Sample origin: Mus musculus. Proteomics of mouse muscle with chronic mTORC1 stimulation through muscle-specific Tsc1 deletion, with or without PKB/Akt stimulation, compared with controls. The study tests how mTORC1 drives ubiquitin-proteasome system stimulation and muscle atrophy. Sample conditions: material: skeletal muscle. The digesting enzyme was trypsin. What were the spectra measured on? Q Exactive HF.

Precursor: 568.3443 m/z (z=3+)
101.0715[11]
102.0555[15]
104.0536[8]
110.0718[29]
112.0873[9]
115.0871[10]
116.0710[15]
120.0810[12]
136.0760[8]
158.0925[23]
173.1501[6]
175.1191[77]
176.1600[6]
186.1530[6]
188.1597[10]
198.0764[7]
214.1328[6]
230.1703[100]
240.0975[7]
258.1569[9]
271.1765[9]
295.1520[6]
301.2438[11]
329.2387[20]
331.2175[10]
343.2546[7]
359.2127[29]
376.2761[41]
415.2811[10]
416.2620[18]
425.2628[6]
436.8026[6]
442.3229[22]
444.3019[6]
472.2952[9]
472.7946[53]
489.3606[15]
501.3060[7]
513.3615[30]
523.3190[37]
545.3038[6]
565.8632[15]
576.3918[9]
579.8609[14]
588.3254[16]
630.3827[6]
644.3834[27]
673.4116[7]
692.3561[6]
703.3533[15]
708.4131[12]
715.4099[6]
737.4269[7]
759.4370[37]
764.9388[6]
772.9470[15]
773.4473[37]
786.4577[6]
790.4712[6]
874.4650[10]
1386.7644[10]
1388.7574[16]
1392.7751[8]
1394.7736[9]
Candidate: [+229.1629]-EIK[+229.1629]DTIEQLR
Est. probability: 99%
Molecular formula: C69[13C]8H133N17[15N]2O23; Calculated monoisotopic mass: 1702.0031 Da; Matched intensity: 51%; Protein: DnaJ homolog subfamily C member 28 (Dnajc28, Q8VCE1); Residues: 262-271; Protein's organism: Mus musculus; Residues the ladder does not order: none
Annotated peaks:
101.0715: immonium Q
102.0555: immonium E
112.0873: immonium R-NH3
158.0925: y1-NH3+
175.1191: y1+
230.1703: cleaved tag
271.1765: y2-NH3+
331.2175: a1+
359.2127: b1+
415.2811: b3++
416.2620: y3+
444.3019: a2+
472.2952: b2+
472.7946: b4++
523.3190: b5++
545.3038: y4+
579.8609: b6++
644.3834: b7++
708.4131: b8++
759.4370: y6+
874.4650: y7+